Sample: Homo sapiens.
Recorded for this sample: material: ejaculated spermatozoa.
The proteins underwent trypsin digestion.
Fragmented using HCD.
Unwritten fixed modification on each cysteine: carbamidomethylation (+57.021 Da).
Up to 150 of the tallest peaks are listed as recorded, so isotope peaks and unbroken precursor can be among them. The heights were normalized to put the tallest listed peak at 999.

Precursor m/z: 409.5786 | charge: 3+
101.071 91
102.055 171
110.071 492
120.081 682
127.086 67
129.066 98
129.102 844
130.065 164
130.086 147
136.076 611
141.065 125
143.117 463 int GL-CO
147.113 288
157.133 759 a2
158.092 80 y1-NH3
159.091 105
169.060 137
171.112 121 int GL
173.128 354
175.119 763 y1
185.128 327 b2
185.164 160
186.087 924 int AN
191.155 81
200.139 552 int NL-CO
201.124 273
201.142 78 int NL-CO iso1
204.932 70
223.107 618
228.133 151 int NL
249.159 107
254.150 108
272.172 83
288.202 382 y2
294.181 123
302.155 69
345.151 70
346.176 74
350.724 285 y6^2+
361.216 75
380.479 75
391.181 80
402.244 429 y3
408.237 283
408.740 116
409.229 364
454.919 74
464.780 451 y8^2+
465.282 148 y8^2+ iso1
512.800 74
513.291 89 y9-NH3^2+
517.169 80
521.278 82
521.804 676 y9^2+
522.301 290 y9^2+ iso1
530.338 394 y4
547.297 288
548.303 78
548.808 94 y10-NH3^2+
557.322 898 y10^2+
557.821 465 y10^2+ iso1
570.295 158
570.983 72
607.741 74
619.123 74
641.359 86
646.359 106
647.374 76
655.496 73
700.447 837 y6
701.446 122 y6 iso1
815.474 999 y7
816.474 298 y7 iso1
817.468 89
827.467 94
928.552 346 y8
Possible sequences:
1. IANLN[Deamidated]GLKNLR 99%
Modifications: deamidation on N5; Formula: C53H95N17O16; Theoretical neutral mass: 1225.7143 Da; Explained intensity: 57%; Bonds covered: 9 of 10; Source protein: Dynein axonemal light chain 1 (DNAL1, Q4LDG9); Protein positions: 63-73; Neutral mass: 1225.714 Da; Order not fixed by the main ion series: G6-L7